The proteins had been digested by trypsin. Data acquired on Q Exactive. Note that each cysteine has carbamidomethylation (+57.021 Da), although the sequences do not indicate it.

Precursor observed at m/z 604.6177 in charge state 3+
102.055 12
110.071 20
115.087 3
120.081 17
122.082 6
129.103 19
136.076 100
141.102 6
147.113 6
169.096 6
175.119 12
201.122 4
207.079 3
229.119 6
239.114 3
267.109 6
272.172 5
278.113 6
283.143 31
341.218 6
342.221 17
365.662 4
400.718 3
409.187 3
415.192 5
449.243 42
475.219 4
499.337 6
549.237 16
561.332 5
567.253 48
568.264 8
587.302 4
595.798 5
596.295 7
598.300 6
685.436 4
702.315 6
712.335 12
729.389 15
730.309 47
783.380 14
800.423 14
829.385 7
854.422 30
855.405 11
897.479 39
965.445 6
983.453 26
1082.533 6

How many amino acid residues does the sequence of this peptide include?
Residues: 16.

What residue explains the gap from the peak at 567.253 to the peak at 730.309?
The match is tyrosine (Y): gap 163.056, residue mass 163.063.

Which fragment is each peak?
147.113: y1 +K
598.300: y4 +CYK
712.335: y5 +N
783.380: y6 +A
854.422: y7 +A
983.453: y8 +E
1082.533: y9 +V
267.109: b2 +HE
409.187: b4 +AA
567.253: b6 +SA
730.309: b7 +Y
365.662: b7²⁺
829.385: b8 +V
415.192: b8²⁺
129.103: y1-H2O
965.445: y8-H2O
549.237: b6-H2O
239.114: a2
201.122: int(VE-CO)
229.119: int(VE)
102.055: E immonium
110.071: H immonium
136.076: Y immonium

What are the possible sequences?
HEAASAYVEAANCYKK 99%
Likely interfering peptide: FYPADDVKPR, charge 2, m/z 604.31; its peaks: y1 175.119, y2 272.172, y4 499.337, y6 729.389, y7 800.423, y8 897.479